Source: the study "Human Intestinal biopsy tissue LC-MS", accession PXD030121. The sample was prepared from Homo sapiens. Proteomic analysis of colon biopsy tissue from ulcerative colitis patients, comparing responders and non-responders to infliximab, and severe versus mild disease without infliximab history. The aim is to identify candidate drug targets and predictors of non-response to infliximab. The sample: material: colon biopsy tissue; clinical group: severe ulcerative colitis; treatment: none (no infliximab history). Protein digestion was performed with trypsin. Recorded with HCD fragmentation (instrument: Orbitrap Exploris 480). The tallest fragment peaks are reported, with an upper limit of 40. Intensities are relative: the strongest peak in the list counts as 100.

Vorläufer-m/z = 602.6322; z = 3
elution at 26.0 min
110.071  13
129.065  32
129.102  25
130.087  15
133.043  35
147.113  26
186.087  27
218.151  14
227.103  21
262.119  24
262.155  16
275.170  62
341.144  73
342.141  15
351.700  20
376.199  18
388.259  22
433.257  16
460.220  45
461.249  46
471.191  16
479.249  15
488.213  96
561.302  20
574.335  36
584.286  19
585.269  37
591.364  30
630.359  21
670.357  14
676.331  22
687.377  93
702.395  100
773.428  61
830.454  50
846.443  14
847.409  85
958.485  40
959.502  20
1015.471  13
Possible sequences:
1. EIVHIQAGQ[-17.0265]C[+57.0215]GNQIGAK (35%)
2. EIVHLQAGQ[-17.0265]C[+57.0215]GNQIGAK (35%)
Mass alone cannot separate the I and L versions.
Explained peaks, assuming the first:
110.071,imm. H
129.065,internal AG
129.102,y1-H2O
130.087,y1-NH3
133.043,imm. C(cam)
147.113,y1
218.151,y2
275.170,y3
351.700,b6-H2O 2+
388.259,y4
461.249,b4-H2O
574.335,b5-H2O
630.359,y6
670.357,y7-NH3
687.377,y7
702.395,b6-H2O
773.428,b7-H2O
830.454,b8-H2O
847.409,y8
959.502,b9
1015.471,y10